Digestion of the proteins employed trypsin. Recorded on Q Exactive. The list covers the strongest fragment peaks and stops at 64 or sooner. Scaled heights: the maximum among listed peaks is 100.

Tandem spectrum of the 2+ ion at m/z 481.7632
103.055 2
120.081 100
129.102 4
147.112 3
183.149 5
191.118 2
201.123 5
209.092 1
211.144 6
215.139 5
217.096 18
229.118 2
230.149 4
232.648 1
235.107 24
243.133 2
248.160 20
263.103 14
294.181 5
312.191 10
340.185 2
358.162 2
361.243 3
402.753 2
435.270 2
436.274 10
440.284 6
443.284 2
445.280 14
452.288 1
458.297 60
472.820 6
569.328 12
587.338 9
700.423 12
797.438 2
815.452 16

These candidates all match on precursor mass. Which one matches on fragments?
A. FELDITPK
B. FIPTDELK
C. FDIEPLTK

Best fit: C
Counting the matched b and y ions gives 3 for A, 2 for B and 8 for C.

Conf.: 99%
Ion assignments:
ion	m/z
y1+	147.112
y2+	248.160
y3+	361.243
y4+	458.297
y5+	587.338
y6+	700.423
y7+	815.452
b2+	263.103
y1-H2O+	129.102
y2-H2O+	230.149
y4-H2O+	440.284
y5-H2O+	569.328
y7-H2O+	797.438
a2+	235.107
int. PL-CO	183.149
int. DI-CO	201.123
int. PL	211.144
int. LT	215.139
int. DI	229.118
int. IE	243.133
int. PLT-H2O	294.181
int. PLT	312.191
int. IEP	340.185
int. DIE	358.162
immonium F	120.081